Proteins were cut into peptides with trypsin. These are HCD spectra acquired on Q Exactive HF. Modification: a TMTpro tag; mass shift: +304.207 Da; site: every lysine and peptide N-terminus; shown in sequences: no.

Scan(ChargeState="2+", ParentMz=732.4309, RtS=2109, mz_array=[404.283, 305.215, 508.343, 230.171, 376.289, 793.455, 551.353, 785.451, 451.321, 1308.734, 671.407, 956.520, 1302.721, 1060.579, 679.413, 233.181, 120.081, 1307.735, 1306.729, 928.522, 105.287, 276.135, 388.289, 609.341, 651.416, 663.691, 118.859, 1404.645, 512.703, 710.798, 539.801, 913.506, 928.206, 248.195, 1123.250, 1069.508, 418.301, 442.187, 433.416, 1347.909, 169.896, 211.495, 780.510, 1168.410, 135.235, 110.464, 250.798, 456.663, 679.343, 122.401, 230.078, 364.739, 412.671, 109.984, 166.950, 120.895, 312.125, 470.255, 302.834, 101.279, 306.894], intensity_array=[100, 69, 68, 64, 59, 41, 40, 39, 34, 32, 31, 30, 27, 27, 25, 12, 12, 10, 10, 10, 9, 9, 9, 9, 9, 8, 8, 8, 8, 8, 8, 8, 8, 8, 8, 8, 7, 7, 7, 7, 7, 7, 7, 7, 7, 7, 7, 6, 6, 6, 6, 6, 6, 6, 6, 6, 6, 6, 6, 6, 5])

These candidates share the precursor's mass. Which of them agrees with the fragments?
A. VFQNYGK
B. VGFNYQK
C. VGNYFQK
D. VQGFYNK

VFQNYGK, listed as A.

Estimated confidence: near certain
Matched peaks: immonium F at 120.081, int FQ at 276.135, whole tag at 305.215, a1 at 376.289, b1 at 404.283, y1 at 451.321, y2 at 508.343, b2 at 551.353, a3 at 651.416, y3 at 671.407, b3 at 679.413, y4 at 785.451, b4 at 793.455, y5 at 913.506, a5 at 928.522, b5 at 956.520, y6 at 1060.579